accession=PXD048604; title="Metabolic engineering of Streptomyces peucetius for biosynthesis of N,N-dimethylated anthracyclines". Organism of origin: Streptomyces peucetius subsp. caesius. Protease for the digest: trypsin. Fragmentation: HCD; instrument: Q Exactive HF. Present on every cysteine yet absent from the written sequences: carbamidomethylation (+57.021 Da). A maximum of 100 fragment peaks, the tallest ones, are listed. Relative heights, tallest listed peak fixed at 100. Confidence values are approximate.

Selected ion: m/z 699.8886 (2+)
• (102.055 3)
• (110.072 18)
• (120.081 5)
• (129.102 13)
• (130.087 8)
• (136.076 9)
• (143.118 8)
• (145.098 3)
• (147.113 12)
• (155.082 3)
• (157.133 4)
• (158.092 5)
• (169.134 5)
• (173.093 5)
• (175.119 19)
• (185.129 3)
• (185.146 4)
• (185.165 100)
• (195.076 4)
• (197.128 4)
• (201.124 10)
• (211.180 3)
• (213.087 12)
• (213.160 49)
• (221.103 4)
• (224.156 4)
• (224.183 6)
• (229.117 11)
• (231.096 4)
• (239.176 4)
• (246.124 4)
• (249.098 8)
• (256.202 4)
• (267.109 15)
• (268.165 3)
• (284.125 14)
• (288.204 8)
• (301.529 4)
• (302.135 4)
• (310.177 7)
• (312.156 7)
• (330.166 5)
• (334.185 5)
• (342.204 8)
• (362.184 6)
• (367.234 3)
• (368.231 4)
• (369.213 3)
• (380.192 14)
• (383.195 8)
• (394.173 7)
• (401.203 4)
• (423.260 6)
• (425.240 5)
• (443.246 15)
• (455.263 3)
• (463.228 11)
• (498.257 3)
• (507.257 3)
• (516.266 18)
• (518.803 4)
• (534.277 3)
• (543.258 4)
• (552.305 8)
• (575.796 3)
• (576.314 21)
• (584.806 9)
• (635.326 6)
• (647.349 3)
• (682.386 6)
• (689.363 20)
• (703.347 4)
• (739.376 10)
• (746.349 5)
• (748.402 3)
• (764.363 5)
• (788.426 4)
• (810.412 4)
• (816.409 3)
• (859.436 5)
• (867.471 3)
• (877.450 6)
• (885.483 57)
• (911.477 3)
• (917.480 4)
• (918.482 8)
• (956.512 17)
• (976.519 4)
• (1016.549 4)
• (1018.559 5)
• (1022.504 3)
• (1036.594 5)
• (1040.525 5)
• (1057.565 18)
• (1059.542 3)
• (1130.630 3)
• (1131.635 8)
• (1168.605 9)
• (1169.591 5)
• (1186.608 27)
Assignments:
- 147.113: y1
- 310.177: y2
- 423.260: y3
- 552.305: y4
- 689.363: y5
- 788.426: y6
- 885.483: y7
- 956.512: y8
- 1057.565: y9
- 1186.608: y10
- 213.160: b2
- 342.204: b3
- 443.246: b4
- 976.519: b9
- 129.102: y1-18
- 130.087: y1-17
- 867.471: y7-18
- 1040.525: y9-17
- 1168.605: y10-18
- 1169.591: y10-17
- 584.806: y10-18^2+
- 425.240: b4-18
- 185.165: a2
- 145.098: int(TA-28)
- 155.082: int(TA-18)
- 169.134: int(PV-28)
- 173.093: int(TA)
- 197.128: int(PV)
- 201.124: int(VE-28)
- 213.087: int(ET-18)
- 229.117: int(VE)
- 231.096: int(ET)
- 249.098: int(HE-18)
- 267.109: int(HE)
- 268.165: int(APV)
- 284.125: int(ETA-18)
- 302.135: int(ETA)
- 312.156: int(VET-18)
- 330.166: int(VET)
- 334.185: int(PVH)
- 362.184: int(HEL-18)
- 369.213: int(TAPV)
- 380.192: int(HEL)
- 401.203: int(VETA)
- 463.228: int(PVHE)
- 543.258: int(HELY)
- 576.314: int(PVHEL)
- 739.376: int(PVHELY)
- 102.055: immonium E
- 110.072: immonium H
- 136.076: immonium Y
Leading candidate: IVETAPVHELYK, 0.99
Molecular formula: C65H103N15O19; Calculated monoisotopic mass: 1397.7555 Da; Mass error: +5.1 ppm; Matched intensity: 72%; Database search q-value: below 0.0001; Order taken from the database: I1-V2